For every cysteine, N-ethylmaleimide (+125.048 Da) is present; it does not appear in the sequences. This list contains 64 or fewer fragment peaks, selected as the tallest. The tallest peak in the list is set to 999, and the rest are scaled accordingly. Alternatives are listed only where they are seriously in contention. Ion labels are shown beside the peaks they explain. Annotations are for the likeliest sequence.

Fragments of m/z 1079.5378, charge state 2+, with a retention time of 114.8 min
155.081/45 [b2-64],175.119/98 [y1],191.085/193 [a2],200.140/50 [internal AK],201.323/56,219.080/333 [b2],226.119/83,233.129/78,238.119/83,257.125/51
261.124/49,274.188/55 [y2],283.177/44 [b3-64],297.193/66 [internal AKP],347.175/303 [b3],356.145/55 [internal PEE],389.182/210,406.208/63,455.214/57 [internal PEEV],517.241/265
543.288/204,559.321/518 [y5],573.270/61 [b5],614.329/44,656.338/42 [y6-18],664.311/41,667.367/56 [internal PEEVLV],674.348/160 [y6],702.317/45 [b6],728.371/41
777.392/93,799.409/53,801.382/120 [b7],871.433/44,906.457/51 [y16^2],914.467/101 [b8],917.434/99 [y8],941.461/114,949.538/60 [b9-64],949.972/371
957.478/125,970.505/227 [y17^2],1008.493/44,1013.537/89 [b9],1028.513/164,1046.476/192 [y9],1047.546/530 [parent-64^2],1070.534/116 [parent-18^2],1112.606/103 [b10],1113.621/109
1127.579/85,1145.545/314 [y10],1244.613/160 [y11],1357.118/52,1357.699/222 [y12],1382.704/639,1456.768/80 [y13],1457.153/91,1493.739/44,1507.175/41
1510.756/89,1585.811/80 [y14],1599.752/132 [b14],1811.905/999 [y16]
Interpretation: M(ox)AKPEEVLVVENEN(deam)GEVVR - 99%
PTMs: oxidation on M1 and deamidation on N14
Elemental formula: C91H152N24O34S
Calculated mass: 2157.0623 Da
Share of listed intensity explained: 63%
Protein: Exportin-1 (emb, Q9TVM2)
Residues: 416-434
Taxon: Drosophila melanogaster
Stretches of unproven order: M1-A2, P4-E5, N12-E13, G15-V17

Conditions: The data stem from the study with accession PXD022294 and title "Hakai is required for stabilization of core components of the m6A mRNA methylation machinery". Biological source: Drosophila melanogaster. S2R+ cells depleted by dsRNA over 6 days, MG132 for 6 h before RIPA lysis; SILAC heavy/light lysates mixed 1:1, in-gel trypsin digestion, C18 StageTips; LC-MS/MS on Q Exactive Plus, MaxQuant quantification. Experimental condition: strain: S2R+; material: cells; genotype: control knockdown (lacZ dsRNA). Proteins were subjected to digestion with trypsin. Instrument: Q Exactive Plus (fragmentation by HCD).